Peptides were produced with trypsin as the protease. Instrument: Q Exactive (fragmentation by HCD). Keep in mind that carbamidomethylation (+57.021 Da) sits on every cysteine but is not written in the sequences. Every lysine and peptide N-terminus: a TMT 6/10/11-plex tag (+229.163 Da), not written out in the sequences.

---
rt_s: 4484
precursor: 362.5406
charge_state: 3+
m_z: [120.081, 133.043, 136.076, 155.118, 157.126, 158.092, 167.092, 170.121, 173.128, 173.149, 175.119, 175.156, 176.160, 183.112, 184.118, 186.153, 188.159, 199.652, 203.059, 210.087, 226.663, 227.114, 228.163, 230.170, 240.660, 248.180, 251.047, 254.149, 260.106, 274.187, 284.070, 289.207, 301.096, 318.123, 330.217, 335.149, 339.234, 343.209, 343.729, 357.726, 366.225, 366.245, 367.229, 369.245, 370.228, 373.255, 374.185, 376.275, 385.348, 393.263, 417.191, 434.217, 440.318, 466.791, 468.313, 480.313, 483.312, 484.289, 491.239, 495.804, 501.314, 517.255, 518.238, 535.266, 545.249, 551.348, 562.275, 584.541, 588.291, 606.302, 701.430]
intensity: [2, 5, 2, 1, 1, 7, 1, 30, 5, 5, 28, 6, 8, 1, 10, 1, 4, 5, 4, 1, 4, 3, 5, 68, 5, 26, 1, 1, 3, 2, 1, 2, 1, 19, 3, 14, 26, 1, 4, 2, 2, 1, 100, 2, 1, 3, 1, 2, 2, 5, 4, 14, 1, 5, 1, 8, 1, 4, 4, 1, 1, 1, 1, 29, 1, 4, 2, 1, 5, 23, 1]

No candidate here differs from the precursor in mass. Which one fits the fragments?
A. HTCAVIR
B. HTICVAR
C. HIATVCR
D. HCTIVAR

C, HIATVCR. b and y ions with a match: 3 for A, 3 for B, 10 for C and 3 for D.

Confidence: 99%
Matched peaks:
mz,ion
133.043,imm C(cam)
158.092,y1-NH3
175.119,y1
184.118,b1^2
230.170,whole tag
240.660,b2^2
260.106,int. VC
318.123,y2-NH3
335.149,y2
339.234,a1
367.229,b1
417.191,y3-NH3
434.217,y3
480.313,b2
517.255,y4-H2O
518.238,y4-NH3
535.266,y4
551.348,b3
588.291,y5-H2O
606.302,y5